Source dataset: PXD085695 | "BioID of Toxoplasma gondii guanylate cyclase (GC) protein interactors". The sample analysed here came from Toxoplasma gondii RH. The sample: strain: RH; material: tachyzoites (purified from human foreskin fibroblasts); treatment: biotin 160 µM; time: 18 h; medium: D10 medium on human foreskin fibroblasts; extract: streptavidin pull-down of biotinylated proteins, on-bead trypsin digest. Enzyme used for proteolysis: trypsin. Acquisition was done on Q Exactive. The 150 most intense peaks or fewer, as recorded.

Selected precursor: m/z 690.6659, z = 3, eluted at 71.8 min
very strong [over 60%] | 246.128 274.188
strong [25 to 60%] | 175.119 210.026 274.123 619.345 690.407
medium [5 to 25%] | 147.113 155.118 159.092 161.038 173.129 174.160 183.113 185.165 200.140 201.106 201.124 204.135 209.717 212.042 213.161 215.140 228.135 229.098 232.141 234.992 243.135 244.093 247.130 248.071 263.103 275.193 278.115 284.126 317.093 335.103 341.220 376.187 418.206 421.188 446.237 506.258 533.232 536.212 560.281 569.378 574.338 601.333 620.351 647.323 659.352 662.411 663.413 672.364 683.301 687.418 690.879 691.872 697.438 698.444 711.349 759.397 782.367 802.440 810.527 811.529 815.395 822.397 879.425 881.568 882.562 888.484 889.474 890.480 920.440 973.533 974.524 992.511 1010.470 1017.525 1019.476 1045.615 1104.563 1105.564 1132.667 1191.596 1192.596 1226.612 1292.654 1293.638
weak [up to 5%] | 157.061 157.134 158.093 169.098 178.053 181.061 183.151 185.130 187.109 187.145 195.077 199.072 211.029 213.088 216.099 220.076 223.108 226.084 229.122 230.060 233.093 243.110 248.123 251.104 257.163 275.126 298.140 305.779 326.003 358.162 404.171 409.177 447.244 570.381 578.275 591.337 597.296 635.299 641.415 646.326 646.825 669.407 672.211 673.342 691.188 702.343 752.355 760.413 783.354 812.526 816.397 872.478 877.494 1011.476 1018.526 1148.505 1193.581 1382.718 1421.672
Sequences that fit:
- C(+57.02)LFDIETSSQSDLKGDVR (99%)
Mods: carbamidomethylation on C1
Explained intensity: 33%
Neutral mass: 2068.976 Da
Fragment matches: 246.128 -> a2+ | 274.188 -> y2+ | 175.119 -> y1+ | 274.123 -> b2+ | 889.474 -> y8+ | 1191.596 -> y11+ | 687.418 -> y6+ | 446.237 -> y4+ | 1104.563 -> y10+ | 247.130 -> a2+ isotope | 421.188 -> b3+ | 536.212 -> b4+ | 1017.525 -> y9+ | 275.193 -> y2+ isotope | 1105.564 -> y10+ isotope | 574.338 -> y5+ | 1292.654 -> y12+ | 1192.596 -> y11+ isotope | 890.480 -> y8+ isotope | 376.187 -> internal-LFD | 711.349 -> y13++ | 802.440 -> y7+ | 158.093 -> y1-NH3+ | 1018.526 -> y9+ isotope | 1421.672 -> y13+ | 358.162 -> internal-DIE | 702.343 -> y13-H2O++ | 275.126 -> b2+ isotope | 669.407 -> y6-H2O+ | 447.244 -> y4+ isotope | 257.163 -> y2-NH3+